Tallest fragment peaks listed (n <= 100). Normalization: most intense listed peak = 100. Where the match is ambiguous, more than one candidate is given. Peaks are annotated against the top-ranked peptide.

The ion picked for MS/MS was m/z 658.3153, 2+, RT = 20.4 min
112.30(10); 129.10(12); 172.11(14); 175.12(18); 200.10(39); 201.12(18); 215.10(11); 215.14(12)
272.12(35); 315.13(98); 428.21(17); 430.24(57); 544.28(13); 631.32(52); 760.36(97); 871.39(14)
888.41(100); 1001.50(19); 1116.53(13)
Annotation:
y(1): 175.12
y(4): 430.24
y(5): 544.28
y(6): 631.32
y(7): 760.36
y(8): 888.41
y(9): 1001.50
y(10): 1116.53
b(2): 200.10
b(3): 315.13
b(4): 428.21
y(8)-NH3: 871.39
a(2): 172.11
int. VD: 215.10
Interpretation: [+43.0058]-GVDLQESNPASR - fairly confident, 85%
Molecular formula: C52H86N18O22; Precursor error: -0.3 ppm; Explained intensity: 87%; Bond coverage: 8 of 11; Species: Mus musculus; Measured neutral mass: 1314.616 Da; Residues the ladder does not order: G1-V2, P9-S11

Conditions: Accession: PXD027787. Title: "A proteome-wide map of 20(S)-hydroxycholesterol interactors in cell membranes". Species: Mus musculus. The digestion used trypsin. Fragmentation = HCD.